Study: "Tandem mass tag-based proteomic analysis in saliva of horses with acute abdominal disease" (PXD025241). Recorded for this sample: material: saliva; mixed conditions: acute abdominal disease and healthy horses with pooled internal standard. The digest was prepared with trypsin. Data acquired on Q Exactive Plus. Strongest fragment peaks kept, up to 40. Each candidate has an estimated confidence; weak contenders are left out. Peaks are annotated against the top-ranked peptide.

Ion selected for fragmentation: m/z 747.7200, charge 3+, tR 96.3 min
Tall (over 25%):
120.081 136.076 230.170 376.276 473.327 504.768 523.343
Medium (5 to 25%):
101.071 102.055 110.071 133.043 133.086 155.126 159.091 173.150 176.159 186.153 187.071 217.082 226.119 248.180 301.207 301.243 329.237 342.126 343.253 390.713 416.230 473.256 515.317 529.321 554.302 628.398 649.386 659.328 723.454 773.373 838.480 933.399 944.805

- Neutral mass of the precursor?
  Neutral mass = 3 × (m/z − 1.00728) = 2240.138 Da.

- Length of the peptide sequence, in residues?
  14 amino acid residues.

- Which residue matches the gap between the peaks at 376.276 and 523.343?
  The spacing of 147.067 matches phenylalanine (F), whose residue mass is 147.068.

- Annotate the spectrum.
  101.071 = Q immonium; 102.055 = E immonium; 120.081 = F immonium; 133.043 = C(cam) immonium; 159.091 = W immonium; 230.170 = tag ion; 376.276 = y1; 473.256 = b2; 523.343 = y2; 659.328 = b3; 723.454 = y4; 773.373 = b4; 838.480 = y5; 933.399 = b5

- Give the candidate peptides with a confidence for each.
  1. [TMT6plex]-NEWNC[Carbamidomethyl]QQTLDTVFK[TMT6plex]: confident

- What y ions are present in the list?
  y1, y2, y4 and y5.